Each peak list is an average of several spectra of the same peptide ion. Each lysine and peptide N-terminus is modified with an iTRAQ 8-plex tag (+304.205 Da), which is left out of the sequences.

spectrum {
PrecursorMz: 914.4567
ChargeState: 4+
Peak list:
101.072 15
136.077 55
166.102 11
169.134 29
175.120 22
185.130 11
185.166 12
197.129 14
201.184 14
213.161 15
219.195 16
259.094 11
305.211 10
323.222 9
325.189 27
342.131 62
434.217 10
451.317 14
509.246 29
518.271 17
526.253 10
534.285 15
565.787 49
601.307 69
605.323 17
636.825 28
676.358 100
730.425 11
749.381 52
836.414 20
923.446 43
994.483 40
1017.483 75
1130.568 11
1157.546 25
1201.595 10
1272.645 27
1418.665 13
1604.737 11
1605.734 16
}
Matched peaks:
175.120 y1
434.217 y3
749.381 y6
836.414 y7
923.446 y8
994.483 y9
1157.546 y10
1418.665 y13
1604.737 y15
534.285 b2
605.323 b3
676.358 b4
1017.483 b7
1130.568 b8
1272.645 b10
169.134 int(PV-CO)
185.130 int(IA)
185.166 int(IV-CO)
197.129 int(PV)
213.161 int(IV)
325.189 int(PVQ)
342.131 int(PED)
526.253 int(PEDIA)
101.072 Q immonium
136.077 Y immonium
305.211 intact tag
1605.734 y15 isotope
Possible sequences:
#1 NDAAPEDIAAIVIEPVQGEGGFYASSPAFMQR: confident
Mods: only the fixed ones; Theoretical neutral mass: 3653.7979 Da; Taxon: Escherichia coli; Residues whose order the peaks leave open: N1-D2, P5-D7, I11-Q17, G18-E19, G20-F22, P27-F29, M30-Q31

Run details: The sample was sourced from Escherichia coli. Fragmentation was carried out by HCD.